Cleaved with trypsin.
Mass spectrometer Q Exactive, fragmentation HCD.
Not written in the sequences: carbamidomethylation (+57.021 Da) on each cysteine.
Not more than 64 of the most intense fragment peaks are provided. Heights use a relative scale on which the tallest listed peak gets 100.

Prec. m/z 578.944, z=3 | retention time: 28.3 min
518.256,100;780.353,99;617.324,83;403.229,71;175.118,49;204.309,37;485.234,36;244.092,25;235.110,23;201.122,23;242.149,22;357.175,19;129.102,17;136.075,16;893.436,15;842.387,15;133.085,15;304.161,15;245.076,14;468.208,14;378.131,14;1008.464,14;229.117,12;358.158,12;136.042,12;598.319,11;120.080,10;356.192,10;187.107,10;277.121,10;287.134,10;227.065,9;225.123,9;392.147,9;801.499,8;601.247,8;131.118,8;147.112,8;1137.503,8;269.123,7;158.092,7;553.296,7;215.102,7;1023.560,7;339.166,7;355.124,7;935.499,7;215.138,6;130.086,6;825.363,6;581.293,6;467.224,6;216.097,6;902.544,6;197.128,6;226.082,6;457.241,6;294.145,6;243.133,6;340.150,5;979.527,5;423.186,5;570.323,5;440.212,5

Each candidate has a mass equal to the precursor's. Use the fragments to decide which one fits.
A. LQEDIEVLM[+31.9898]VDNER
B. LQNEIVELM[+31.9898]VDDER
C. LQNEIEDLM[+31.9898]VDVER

The peptide is LQNEIEDLM[+31.9898]VDVER (C). Matched b and y ions by option: 3 for A, 7 for B and 14 for C.

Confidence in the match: strong
Annotation: 158.09 = y1-NH3, 175.12 = y1, 187.11 = internal VD-CO, 201.12 = internal DL-CO, 215.10 = internal VD, 215.14 = internal EI-CO, 216.10 = internal NE-CO, 225.12 = b2-NH3, 226.08 = internal NE-H2O, 227.07 = internal ED-H2O, 229.12 = internal DL, 242.15 = b2, 243.13 = internal EI, 244.09 = internal NE, 245.08 = internal ED, 277.12 = internal LM[+31.9898], 287.13 = y2-NH3, 304.16 = y2, 339.17 = b3-NH3, 340.15 = internal IED-H2O, 356.19 = b3, 357.18 = internal NEI, 358.16 = internal IED, 378.13 = internal M[+31.9898]VD, 392.15 = internal DLM[+31.9898], 403.23 = y3, 457.24 = a4, 467.22 = b4-H2O, 468.21 = b4-NH3, 485.23 = b4, 518.26 = y4, 570.32 = a5, 581.29 = b5-NH3, 598.32 = b5, 617.32 = y5, 780.35 = y6, 825.36 = b7-NH3, 842.39 = b7, 893.44 = y7, 1008.46 = y8, 1137.50 = y9